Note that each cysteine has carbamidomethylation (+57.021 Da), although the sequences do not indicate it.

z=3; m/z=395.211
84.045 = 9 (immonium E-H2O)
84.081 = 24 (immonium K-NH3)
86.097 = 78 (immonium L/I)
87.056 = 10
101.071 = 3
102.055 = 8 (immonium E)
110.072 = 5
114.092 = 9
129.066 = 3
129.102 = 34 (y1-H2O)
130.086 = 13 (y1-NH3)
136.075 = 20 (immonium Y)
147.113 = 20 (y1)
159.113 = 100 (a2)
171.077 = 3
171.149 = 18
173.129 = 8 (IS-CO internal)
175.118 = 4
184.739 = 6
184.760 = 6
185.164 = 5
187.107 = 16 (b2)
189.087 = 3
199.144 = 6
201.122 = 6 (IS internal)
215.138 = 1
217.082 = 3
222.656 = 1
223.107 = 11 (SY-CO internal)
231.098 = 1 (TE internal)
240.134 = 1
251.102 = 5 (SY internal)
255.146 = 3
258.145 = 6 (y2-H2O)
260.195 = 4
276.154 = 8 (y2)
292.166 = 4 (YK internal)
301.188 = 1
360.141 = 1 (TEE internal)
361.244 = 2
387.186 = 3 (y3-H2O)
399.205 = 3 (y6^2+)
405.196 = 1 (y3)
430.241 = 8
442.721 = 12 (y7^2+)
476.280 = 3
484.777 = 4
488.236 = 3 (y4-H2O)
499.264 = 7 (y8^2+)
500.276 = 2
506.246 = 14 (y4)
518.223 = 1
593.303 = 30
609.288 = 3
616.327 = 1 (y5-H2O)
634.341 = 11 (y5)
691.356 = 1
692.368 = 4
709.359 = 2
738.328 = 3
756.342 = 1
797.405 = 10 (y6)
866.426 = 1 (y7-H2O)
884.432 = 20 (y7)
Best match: SVISYKTEEK - secure
Monoisotopic mass: 1182.6132 Da; Bond coverage: 8 of 9; Species: Homo sapiens; Neutral mass: 1182.611 Da

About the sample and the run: Source species: Homo sapiens. Recorded for this sample: material: high-grade serous ovarian tumour tissue; clinical group: high-grade serous ovarian cancer. enzyme=trypsin. Ion dissociation was performed by HCD.